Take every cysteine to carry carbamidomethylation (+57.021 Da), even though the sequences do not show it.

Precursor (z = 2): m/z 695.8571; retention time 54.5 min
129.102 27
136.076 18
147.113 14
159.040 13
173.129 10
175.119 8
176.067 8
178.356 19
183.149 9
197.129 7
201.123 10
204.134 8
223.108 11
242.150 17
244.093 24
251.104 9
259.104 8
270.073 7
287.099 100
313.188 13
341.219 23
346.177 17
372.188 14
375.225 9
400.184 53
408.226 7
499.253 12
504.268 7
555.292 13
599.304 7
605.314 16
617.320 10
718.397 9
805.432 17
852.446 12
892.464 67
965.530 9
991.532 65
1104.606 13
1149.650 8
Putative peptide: [Carbamyl]-DQIVSSLTEVEK
Probability correct: 0.90
Modified residues: carbamylation on the N-terminus
Formula: C58H99N15O24
Monoisotopic mass: 1389.6987 Da
Error: +0.7 ppm
Bonds covered: 10 of 11
Measured neutral mass: 1389.700 Da
Order not shown by the fragments: V10-E11
Peak labels: y1-H2O+ at 129.102 | y1+ at 147.113 | b1+ at 159.040 | internal SL-CO at 173.129 | internal SL at 201.123 | internal QI at 242.150 | a2+ at 259.104 | b2-NH3+ at 270.073 | b2+ at 287.099 | internal QIV at 341.219 | a3+ at 372.188 | y3+ at 375.225 | b3+ at 400.184 | b4+ at 499.253 | y4+ at 504.268 | y5+ at 605.314 | y6+ at 718.397 | y7+ at 805.432 | y8+ at 892.464 | y9+ at 991.532

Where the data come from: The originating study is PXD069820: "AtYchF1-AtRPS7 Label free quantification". The sample was sourced from Arabidopsis thaliana. Protease for the digest: trypsin. Acquisition details: instrument Orbitrap Fusion Lumos, fragmentation HCD.